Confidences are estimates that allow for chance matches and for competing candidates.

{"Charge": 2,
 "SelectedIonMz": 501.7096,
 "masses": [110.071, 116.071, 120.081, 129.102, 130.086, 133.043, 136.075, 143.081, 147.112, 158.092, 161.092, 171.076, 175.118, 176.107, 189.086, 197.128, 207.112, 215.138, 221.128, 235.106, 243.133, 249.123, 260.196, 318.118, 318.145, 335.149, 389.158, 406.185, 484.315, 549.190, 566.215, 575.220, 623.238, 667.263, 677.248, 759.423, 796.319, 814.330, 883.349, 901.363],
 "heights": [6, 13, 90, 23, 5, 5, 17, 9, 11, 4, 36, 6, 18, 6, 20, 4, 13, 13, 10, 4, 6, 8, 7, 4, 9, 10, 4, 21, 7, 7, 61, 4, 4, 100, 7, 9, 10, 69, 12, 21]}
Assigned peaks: 175.118 y1+, 335.149 y2+, 406.185 y3+, 566.215 y4+, 667.263 y5+, 814.330 y6+, 901.363 y7+, 189.086 b2+, 158.092 y1-NH3+, 318.118 y2-NH3+, 389.158 y3-NH3+, 549.190 y4-NH3+, 796.319 y6-H2O+, 883.349 y7-H2O+, 171.076 b2-H2O+, 318.145 b3-H2O+, 161.092 a2+, 207.112 int. SF-CO, 221.128 int. FT-CO, 235.106 int. SF, 249.123 int. FT, 120.081 immonium F, 133.043 immonium C(cam)
What it could be:
1) TSFTC[Carbamidomethyl]AC[Carbamidomethyl]R | 0.99
Modifications: carbamidomethylation on C5 and carbamidomethylation on C7
Elemental formula: C39H63N13O14S2
Theoretical neutral mass: 1001.4059 Da
Matched intensity: 78%
Protein: Multimerin-1 (MMRN1, Q13201)
Residues: 1061-1068
Protein's organism: Homo sapiens
Precursor neutral mass: 1001.405 Da
Residues whose order the peaks leave open: none

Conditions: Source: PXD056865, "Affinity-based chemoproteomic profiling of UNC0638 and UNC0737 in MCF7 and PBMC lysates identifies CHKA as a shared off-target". organism=Homo sapiens. Conditions of this sample: strain: peripheral blood mononuclear cells; material: whole cell lysate; extract: affinity pull-down on immobilised UNC0965 (biotinylated UNC0638). The digestion used trypsin. Recorded on Q Exactive. Charge deconvolution was applied to those fragments whose charge was readable.